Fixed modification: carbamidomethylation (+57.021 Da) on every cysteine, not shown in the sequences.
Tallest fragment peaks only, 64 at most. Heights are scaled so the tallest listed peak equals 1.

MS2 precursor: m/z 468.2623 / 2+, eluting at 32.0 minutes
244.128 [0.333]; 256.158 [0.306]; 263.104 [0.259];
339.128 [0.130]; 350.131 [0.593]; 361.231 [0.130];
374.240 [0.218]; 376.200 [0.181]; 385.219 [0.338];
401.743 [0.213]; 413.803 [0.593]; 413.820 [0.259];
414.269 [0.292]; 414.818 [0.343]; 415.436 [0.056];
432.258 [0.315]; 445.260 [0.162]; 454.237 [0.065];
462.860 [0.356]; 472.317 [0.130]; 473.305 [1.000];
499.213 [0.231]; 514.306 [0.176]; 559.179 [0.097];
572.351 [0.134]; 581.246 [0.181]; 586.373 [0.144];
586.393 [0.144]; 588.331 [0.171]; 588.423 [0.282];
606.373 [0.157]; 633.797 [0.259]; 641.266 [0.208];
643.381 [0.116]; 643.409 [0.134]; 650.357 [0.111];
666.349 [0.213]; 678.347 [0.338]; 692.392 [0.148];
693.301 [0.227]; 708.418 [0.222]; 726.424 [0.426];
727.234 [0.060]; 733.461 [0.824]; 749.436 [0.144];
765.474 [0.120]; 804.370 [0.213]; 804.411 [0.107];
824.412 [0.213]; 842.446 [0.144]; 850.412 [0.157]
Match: SDFLVINK
Certainty: 98%
Alternative assignments: n/a
Modified residues: none; Chemical formula: C43H70N10O13; Theoretical neutral mass: 934.5124 Da; Precursor error: -2.5 ppm; Cleavages seen: 4 of 7; Protein: Urease accessory protein UreG 1 (ureG1, P0C856); Species: Brucella abortus
Assignments: 244.128 [y2-NH3], 350.131 [b3], 374.240 [y3], 473.305 [y4], 586.393 [y5], 733.461 [y6]

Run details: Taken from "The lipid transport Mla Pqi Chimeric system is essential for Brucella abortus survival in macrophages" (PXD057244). Taxon: Brucella abortus. Sample conditions: material: cell lysate; extract: Strep-tag affinity pull-down of MpcA (MagStrep XT beads). Digestion protease: trypsin. Instrument used: timsTOF Pro.